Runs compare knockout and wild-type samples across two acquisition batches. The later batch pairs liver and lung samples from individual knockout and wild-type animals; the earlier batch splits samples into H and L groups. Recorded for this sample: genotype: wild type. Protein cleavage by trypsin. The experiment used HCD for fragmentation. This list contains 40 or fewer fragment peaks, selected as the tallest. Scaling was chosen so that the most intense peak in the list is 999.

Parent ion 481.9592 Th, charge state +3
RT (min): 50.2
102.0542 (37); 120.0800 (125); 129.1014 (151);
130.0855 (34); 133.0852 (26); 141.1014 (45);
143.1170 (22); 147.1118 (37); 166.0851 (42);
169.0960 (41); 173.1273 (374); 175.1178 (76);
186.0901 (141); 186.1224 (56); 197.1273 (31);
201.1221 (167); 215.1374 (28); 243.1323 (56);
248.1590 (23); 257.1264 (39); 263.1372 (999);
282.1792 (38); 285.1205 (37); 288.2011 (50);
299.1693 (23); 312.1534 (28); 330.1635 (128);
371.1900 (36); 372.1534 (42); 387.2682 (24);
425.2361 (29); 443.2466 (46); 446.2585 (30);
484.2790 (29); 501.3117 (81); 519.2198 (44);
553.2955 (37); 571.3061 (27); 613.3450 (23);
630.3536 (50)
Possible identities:
- [Carbamidomethyl]-GVLKVFLENVIR (confidence 0.20)
- [Carbamidomethyl]-GVLKVFLENVLR (confidence 0.20)
- another sequence or form (confidence 0.60)
Leucine and isoleucine cannot be told apart here.
Precursor neutral mass: 1442.856 Da
Explained peaks (first sequence):
ion	m/z
Imm-E	102.0542
Imm-F	120.0800
y1	175.1178
a2	186.1224
y2	288.2011
y3	387.2682
y4	501.3117
y5	630.3536